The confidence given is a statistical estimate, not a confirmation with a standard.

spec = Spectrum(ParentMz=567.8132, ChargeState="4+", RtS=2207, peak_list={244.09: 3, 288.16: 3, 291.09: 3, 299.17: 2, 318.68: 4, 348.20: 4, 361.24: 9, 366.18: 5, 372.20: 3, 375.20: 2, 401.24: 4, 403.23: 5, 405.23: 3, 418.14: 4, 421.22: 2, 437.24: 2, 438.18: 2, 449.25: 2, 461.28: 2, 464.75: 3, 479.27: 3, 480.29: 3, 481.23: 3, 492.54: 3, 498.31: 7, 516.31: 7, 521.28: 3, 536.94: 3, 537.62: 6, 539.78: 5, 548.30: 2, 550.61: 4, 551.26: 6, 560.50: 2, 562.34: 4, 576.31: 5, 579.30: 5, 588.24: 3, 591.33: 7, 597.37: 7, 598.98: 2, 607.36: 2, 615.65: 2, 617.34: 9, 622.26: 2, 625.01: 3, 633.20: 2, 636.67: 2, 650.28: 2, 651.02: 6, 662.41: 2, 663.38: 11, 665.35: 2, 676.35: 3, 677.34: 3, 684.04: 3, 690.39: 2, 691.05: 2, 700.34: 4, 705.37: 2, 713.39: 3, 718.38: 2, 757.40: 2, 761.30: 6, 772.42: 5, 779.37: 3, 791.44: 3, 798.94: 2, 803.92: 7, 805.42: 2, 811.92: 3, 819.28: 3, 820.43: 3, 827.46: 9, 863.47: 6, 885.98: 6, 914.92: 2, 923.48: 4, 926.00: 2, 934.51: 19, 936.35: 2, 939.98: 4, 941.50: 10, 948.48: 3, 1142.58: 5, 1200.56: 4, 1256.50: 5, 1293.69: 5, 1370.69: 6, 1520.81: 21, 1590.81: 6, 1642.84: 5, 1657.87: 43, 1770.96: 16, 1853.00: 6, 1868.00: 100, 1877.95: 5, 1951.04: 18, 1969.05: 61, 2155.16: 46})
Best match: ISVTPLHIDLTHNETVHTLK
Certainty: confident, 99%
Could also be: none in contention
Monoisotopic mass: 2267.2274 Da; Matched intensity: 60%; Bond coverage: 11 of 19; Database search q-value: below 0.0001; Taxon: Caulobacter vibrioides; Order not shown by the fragments: S2-V3, P5-L6, I8-T11, E14-T15, T18-K20
Fragment matches:
288.16: int SVT
348.20: int PLH
361.24: y3
366.18: int HID
401.24: b4
405.23: y7-18^2+
449.25: int TPLH
480.29: b5-18
498.31: y4
539.78: y9^2+
576.31: int PLHID
597.37: y5
636.67: b17^3+
820.43: y14-18^2+
827.46: y7
885.98: b16^2+
926.00: y16-17^2+
934.51: y16^2+
941.50: y8
1520.81: y13
1657.87: y14
1770.96: b16
1868.00: y16
1951.04: y17-18
1969.05: y17
2155.16: y19

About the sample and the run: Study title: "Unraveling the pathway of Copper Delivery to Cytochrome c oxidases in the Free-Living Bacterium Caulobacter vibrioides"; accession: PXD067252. Material from Caulobacter vibrioides NA1000 was analysed. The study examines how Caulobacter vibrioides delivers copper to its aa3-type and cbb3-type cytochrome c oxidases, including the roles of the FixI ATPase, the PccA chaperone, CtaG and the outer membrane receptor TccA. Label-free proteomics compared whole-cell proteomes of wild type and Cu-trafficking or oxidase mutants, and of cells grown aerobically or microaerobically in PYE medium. The sample: strain: NA1000; material: whole cells. Proteins were cut into peptides with trypsin. The mass spectrometer used for acquisition was timsTOF Pro.